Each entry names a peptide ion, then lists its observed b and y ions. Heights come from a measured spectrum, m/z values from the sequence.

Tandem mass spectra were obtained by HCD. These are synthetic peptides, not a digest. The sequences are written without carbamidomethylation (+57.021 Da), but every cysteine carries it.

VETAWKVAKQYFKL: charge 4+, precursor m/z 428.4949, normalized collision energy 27
132.102/42 y1
229.118/42 b2
260.197/42 y2
276.166/13 y6^3
330.166/4 b3
349.697/9 y5^2
375.566/4 y9^3
401.203/2 b4
407.265/18 y3
413.745/11 y6^2
437.592/13 y10^3
449.263/18 y7^2
461.271/22 y11^3
494.954/100 y12^3
498.797/36 y8^2
527.293/7 b13^3
537.968/42 y13^3
562.845/42 y9^2
570.329/33 y4
571.322/11 b10^2
655.885/69 y10^2
691.403/56 y11^2
698.387/24 y5
715.377/4 b6
741.927/18 y12^2
826.482/9 y6
897.519/16 y7
996.588/13 y8
1124.683/2 y9

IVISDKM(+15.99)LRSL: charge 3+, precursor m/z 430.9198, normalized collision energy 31
132.102/8 y1
213.160/33 b2
219.134/2 y2
375.235/7 y3
382.228/13 y6^2
439.742/15 y7^2
483.258/77 y8^2
488.319/12 y4
539.800/100 y9^2
580.329/3 b10^2
589.334/38 y10^2
635.354/15 y5
763.449/9 y6
878.476/9 y7
965.508/27 y8

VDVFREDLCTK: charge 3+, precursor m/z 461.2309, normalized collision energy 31
147.113/13 y1
215.103/16 b2
248.160/21 y2
408.191/9 y3
461.239/5 b4
521.275/15 y4
534.761/23 y8^2
584.295/63 y9^2
641.808/100 y10^2
765.345/3 y6
921.446/3 y7
1068.514/3 y8